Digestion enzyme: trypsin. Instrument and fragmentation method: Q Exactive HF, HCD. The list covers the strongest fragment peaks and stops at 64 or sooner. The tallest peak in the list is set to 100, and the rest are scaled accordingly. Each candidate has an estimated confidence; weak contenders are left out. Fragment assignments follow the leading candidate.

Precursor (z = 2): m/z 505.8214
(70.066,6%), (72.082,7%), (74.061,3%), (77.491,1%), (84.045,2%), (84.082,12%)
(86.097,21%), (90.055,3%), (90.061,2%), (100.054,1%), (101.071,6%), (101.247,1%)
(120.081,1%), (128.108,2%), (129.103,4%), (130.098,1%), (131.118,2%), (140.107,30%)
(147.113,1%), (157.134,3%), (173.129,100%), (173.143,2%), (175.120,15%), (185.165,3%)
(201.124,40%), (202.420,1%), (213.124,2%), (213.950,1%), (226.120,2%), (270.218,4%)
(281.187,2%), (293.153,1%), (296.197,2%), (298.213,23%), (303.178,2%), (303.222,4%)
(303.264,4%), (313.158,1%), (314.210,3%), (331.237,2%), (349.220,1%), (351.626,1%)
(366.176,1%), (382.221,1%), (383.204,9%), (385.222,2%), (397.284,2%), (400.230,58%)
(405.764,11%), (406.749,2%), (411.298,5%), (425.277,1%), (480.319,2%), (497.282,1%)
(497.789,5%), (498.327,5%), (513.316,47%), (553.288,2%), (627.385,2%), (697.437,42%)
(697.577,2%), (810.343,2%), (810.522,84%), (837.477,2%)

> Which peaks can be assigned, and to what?
175.120: y1 +R
303.178: y2 +Q
400.230: y3 +P
513.316: y4 +I
697.437: y5 +K(prop)
349.220: y5(2+)
810.522: y6 +L
405.764: y6(2+)
201.124: b2 +TV
314.210: b3 +L
498.327: b4 +K(prop)
382.221: y3-H2O
383.204: y3-NH3
296.197: b3-H2O
480.319: b4-H2O
74.061: a1
173.129: a2
226.120: PQ internal
270.218: LK(prop)-CO internal
298.213: LK(prop) internal
397.284: VLK(prop) internal
411.298: LK(prop)I internal
70.066: imm P
72.082: imm V
84.045: imm Q-NH3
86.097: imm L/I
101.071: imm Q

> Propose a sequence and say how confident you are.
TVLK(prop)IPQR
Estimated confidence: 0.90